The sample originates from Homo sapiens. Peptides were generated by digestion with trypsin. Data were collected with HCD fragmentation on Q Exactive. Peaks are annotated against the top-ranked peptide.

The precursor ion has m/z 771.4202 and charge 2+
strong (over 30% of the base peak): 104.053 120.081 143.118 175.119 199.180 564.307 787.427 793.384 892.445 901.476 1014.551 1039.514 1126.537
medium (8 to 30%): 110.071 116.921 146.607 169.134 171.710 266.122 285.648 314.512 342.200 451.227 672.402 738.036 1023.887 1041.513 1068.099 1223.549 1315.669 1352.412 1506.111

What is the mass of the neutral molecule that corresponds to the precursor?
Taking the proton mass 1.00728 off the m/z and then multiplying by 2 gives 1540.826 Da.

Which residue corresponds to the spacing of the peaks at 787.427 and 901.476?
Observed 114.049, residue mass 114.043, matched to asparagine (N).

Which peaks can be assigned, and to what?
175.119 y1 +R, 672.402 y6, 787.427 y7 +D, 901.476 y8 +N, 1014.551 y9 +I, 1315.669 y11 +DW, 342.200 b3 +LID, 199.180 a2

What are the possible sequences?
- LIDWINDVLVGER (prob. 0.99)

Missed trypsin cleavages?
Count: 0.

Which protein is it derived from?
Alpha-parvin (PARVA, Q9NVD7), residues 101 to 113.